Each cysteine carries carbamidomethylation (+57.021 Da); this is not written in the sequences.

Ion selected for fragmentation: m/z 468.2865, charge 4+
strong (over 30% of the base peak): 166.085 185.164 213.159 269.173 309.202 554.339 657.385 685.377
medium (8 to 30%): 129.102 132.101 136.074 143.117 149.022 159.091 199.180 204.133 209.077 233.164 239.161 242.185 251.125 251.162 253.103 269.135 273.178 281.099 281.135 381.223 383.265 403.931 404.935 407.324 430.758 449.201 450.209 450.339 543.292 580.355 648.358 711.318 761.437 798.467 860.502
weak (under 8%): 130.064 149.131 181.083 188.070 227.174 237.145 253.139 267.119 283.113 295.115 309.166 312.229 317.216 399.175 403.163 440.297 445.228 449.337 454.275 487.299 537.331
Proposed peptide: RLLGNMIVIVLGHHLGK
Conf.: 99%
Elemental formula: C85H148N26O19S; Calculated mass: 1869.1135 Da; Explained intensity: 30%; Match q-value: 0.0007; Termini: one end was not made by the enzyme; Residues whose order the peaks leave open: R1-G4, G12-H13, G16-K17
Assignments:
- y2, 204.133
- y3, 317.216
- y4, 454.275
- y6, 648.358
- y7, 761.437
- y7^2+, 381.223
- y8, 860.502
- y8^2+, 430.758
- y9^2+, 487.299
- b4, 440.297
- b5, 554.339
- b6, 685.377
- b7, 798.467
- y1-H2O, 129.102
- a6, 657.385
- int VIV, 312.229
- int IVLG, 383.265
- int LGHH, 445.228

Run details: Conditions of this sample: material: liver. For digestion, trypsin was used. MS/MS fragmentation: HCD.